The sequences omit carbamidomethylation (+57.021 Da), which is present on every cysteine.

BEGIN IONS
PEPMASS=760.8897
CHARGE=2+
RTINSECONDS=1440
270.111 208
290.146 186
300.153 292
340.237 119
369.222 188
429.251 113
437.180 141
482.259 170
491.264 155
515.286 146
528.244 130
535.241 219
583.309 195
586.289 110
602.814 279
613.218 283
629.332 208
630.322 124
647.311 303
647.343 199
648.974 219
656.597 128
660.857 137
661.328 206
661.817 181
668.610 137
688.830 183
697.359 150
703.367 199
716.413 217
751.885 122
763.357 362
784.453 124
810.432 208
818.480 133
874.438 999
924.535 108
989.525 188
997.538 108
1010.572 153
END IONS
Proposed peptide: EAVFSILNPLM[Oxidation]DR
Match confidence: 99%
Chemical formula: C67H109N17O21S
Theoretical neutral mass: 1519.7705 Da
Precursor error: -3.7 ppm
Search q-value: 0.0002
Protein match: Methyltransferase (Amuc_0475, B2UNU3)
Protein's organism: Akkermansia muciniphila
Measured neutral mass: 1519.765 Da
Order taken from the database: E1-A2, F4-I6, L7-N8, P9-L10, D12-R13
Assignments:
  290.146 y2
  437.180 y3
  647.311 y5
  874.438 y7
  660.857 y11^2
  300.153 b3
  647.343 b6
  697.359 y6-64
  602.814 y10-17^2
  629.332 b6-18
  751.885 parent-18^2

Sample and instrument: Sample source (organism): Akkermansia muciniphila ATCC BAA-835. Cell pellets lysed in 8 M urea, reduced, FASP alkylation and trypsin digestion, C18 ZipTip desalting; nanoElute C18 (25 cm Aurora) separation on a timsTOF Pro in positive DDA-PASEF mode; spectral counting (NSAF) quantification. Digestion: trypsin. Mass spectrometer used: timsTOF Pro.